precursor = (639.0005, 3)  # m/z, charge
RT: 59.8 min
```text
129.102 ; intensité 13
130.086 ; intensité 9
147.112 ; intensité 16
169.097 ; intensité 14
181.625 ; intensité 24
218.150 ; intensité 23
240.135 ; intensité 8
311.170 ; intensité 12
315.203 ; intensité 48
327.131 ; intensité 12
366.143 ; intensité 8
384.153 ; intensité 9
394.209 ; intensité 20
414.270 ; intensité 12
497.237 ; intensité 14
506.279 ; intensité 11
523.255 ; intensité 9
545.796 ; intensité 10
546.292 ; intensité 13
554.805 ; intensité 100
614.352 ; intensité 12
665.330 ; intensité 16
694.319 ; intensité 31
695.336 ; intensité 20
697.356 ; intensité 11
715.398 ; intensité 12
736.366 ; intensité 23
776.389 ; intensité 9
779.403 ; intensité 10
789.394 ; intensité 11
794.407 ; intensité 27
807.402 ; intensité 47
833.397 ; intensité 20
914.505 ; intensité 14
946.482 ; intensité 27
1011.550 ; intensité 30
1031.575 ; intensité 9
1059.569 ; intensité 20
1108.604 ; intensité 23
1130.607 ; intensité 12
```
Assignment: GPGGDIPAAAPPAQTAEVPAK
Est. probability: 99%
Elemental formula: C84H135N23O28 | Theoretical neutral mass: 1913.9847 Da | Error: -2.6 ppm | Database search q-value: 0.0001 | Order not fixed by the main ion series: G1-D5, P7-A8, A13-Q14, A16-E17
Peak assignments:
```text
129.102 ; intensité 13 <y1-H2O>
130.086 ; intensité 9 <y1-NH3>
147.112 ; intensité 16 <y1>
169.097 ; intensité 14 <PA internal>
181.625 ; intensité 24 <?>
218.150 ; intensité 23 <y2>
240.135 ; intensité 8 <PAA internal>
311.170 ; intensité 12 <PAAA internal>
315.203 ; intensité 48 <y3>
327.131 ; intensité 12 <PGGD internal>
366.143 ; intensité 8 <b5-H2O>
384.153 ; intensité 9 <b5>
394.209 ; intensité 20 <PPAQ internal>
414.270 ; intensité 12 <y4>
497.237 ; intensité 14 <b6>
506.279 ; intensité 11 <y10++>
523.255 ; intensité 9 <?>
545.796 ; intensité 10 <y11-H2O++>
546.292 ; intensité 13 <y11-NH3++>
554.805 ; intensité 100 <y11++>
614.352 ; intensité 12 <y6>
665.330 ; intensité 16 <b8>
694.319 ; intensité 31 <?>
695.336 ; intensité 20 <?>
697.356 ; intensité 11 <?>
715.398 ; intensité 12 <y7>
736.366 ; intensité 23 <b9>
776.389 ; intensité 9 <?>
779.403 ; intensité 10 <a10>
789.394 ; intensité 11 <b10-H2O>
794.407 ; intensité 27 <?>
807.402 ; intensité 47 <b10>
833.397 ; intensité 20 <?>
914.505 ; intensité 14 <y9>
946.482 ; intensité 27 <?>
1011.550 ; intensité 30 <y10>
1031.575 ; intensité 9 <?>
1059.569 ; intensité 20 <?>
1108.604 ; intensité 23 <y11>
1130.607 ; intensité 12 <?>
```

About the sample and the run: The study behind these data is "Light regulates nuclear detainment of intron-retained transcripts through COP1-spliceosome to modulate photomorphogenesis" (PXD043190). Sampled organism(s): Arabidopsis thaliana. Digestion of the proteins employed trypsin. Run on Orbitrap Fusion, fragmented with HCD.